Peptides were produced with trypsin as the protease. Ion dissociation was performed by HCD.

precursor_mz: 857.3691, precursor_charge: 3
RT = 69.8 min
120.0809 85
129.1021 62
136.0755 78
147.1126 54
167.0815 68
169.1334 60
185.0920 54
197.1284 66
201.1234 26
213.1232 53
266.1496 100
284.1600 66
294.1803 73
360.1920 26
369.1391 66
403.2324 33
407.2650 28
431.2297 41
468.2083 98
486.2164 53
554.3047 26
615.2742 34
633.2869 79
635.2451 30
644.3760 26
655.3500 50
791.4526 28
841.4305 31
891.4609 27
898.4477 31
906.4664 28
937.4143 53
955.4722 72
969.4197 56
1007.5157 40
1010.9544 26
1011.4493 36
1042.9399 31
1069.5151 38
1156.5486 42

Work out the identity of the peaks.
120.0809: immonium F, 129.1021: y1-H2O, 136.0755: immonium Y, 147.1126: y1, 167.0815: PS-H2O internal, 169.1334: PV-CO internal, 185.0920: PS internal, 197.1284: PV internal, 266.1496: PSV-H2O internal, 284.1600: PSV internal, 294.1803: y2, 360.1920: PVY internal, 369.1391: b4-H2O, 407.2650: y3, 431.2297: PSVF internal, 468.2083: b5-H2O, 486.2164: b5, 554.3047: y4, 615.2742: b6-H2O, 633.2869: b6, 635.2451: PVYC(cam)D internal, 655.3500: y5, 841.4305: y6, 898.4477: y7, 937.4143: y16-CH4SO²⁺, 955.4722: y8, 969.4197: y16²⁺, 1010.9544: y17-CH4SO²⁺, 1011.4493: y17-CH4SO²⁺ M+1, 1042.9399: y17²⁺, 1069.5151: y9, 1156.5486: y10

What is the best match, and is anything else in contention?
SDPSVFPVYC(cam)DM(ox)SNGGWTM(ox)IFK (99%)